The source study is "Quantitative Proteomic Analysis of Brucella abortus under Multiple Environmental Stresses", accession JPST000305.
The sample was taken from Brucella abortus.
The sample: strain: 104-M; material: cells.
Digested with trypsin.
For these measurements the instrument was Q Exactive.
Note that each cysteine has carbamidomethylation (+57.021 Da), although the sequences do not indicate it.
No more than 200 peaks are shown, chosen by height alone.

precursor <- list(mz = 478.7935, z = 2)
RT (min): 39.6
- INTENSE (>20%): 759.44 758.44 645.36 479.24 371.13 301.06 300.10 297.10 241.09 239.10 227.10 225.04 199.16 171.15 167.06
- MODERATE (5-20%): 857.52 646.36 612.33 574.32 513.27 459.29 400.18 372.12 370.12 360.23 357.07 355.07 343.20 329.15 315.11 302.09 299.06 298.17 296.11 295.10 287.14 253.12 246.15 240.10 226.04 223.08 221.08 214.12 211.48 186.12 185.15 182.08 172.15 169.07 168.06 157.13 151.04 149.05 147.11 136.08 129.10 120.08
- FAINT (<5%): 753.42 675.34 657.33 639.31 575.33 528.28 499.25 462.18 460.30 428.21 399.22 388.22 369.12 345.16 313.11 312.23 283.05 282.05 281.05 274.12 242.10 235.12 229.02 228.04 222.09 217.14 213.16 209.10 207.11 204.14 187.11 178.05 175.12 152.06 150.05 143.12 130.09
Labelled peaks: 147.11 y1+ +K, 360.23 y3+ +NV, 459.29 y4+ +V, 574.32 y5+ +D, 645.36 y6+ +A, 758.44 y7+ +L, 857.52 y8+ +V, 312.23 b3+ +VVL, 129.10 y1-H2O+, 130.09 y1-NH3+, 343.20 y3-NH3+, 171.15 a2+, 329.15 internal DVN, 399.22 internal VLAD, 400.18 internal ADVN, 428.21 internal DVNV, 172.15 a2+ 13C, 460.30 y4+ 13C, 575.33 y5+ 13C, 646.36 y6+ 13C, 759.44 y7+ 13C
Plausible peptides: {"VVLADVNVK": 0.99}
Modified residues: none
Elemental formula: C43H77N11O13
Calculated mass: 955.5702 Da
Precursor mass error: +2.3 ppm
Intensity explained: 31%
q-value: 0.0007
Protein match: Oxidoreductase, short-chain dehydrogenase/reductase family (BruAb2_0455, Q578Q6)
Location: 33-41
Organism: Brucella abortus
Residues whose order the peaks leave open: N7-V8